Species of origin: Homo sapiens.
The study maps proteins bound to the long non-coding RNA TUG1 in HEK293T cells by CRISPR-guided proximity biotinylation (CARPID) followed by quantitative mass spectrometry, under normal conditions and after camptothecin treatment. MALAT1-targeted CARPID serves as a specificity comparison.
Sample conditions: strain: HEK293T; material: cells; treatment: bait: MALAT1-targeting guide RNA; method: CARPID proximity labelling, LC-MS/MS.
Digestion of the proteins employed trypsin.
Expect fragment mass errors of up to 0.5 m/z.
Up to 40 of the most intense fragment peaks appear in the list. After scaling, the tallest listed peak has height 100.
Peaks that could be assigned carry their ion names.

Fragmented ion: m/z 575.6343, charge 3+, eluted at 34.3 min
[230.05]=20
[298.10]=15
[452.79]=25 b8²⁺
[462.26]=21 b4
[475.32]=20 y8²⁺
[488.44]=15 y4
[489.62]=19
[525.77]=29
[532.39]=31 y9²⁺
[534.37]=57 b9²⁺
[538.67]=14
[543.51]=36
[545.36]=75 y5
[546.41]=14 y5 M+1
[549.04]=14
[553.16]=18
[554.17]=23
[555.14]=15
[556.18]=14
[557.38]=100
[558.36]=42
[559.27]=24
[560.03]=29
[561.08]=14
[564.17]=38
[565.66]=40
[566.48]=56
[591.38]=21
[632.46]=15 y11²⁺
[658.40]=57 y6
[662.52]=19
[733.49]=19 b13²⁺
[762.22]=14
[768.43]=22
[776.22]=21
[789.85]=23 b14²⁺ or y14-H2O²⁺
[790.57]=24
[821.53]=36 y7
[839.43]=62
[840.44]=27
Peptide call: KAYVEANQM[+31.9898]LGDLIK (90%)
Molecular formula: C75H125N19O25S
Precursor error: -0.2 ppm
Share of listed intensity explained: 35%
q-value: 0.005
Protein: Pyruvate carboxylase, mitochondrial (PC, P11498)
Position in protein: 892-906
Species: Homo sapiens
Order not fixed by the main ion series: K1-V4, E5-A6, D12-L13, I14-K15